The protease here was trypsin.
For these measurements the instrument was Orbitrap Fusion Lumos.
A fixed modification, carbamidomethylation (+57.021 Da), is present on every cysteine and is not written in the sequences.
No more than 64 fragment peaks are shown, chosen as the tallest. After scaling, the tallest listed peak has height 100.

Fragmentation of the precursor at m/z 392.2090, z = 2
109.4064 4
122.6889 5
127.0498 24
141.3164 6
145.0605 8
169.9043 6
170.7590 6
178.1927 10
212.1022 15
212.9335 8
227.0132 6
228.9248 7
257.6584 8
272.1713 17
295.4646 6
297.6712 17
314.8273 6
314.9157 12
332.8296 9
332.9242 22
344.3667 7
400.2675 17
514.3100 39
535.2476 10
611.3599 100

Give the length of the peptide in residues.
Peptide length = 7 residues.

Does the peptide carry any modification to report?
Modifications to report: none.

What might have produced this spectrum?
GDPNKPR (confidence 95%)

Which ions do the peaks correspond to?
  611.3599 y5
  514.3100 y4
  400.2675 y3
  272.1713 y2
  297.6712 y5-NH3^2
  212.1022 internal-PN
  145.0605 a2
  257.6584 y4^2

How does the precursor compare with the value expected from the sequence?
That is an error of -0.1 ppm, since the calculated m/z is 392.2090.